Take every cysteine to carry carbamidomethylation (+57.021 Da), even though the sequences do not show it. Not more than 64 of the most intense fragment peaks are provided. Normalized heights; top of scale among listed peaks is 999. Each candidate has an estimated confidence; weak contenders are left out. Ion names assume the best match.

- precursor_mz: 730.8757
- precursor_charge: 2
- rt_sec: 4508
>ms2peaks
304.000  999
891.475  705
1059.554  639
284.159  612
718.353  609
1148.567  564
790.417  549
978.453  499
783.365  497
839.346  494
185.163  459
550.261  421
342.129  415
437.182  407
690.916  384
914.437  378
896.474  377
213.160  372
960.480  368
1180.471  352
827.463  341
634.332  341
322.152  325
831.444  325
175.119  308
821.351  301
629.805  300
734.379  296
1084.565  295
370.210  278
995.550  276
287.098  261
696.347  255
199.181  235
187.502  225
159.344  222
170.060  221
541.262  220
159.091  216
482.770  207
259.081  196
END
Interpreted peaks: 175.119 [y1 +R], 322.152 [y2 +M(+15.99)], 437.182 [y3 +D], 550.261 [y4 +L], 734.379 [y6 +AL], 978.453 [y8 +ED], 1148.567 [y10 +GL], 370.210 [b4], 1084.565 [y10-CH4SO], 629.805 [y11-H2O++]
Peptide candidates:
1. LAQGLEDALLDM(+15.99)R, probability 0.99
Intensity explained: 23% | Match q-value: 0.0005 | Source protein: Carnitine O-acetyltransferase (crata, Q642H6) | Taxon: Danio rerio | Neutral mass: 1459.737 Da | Order not shown by the fragments: L1-Q3, E6-D7, A8-L9

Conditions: The sample was prepared from Danio rerio. Experimental condition: material: photoreceptor outer segments (retina); genotype: bbs1 knockout; time: adult, 5 months; extract: sucrose gradient enriched outer segments. Digested with trypsin. Spectra from Q Exactive HF, fragmentation method HCD.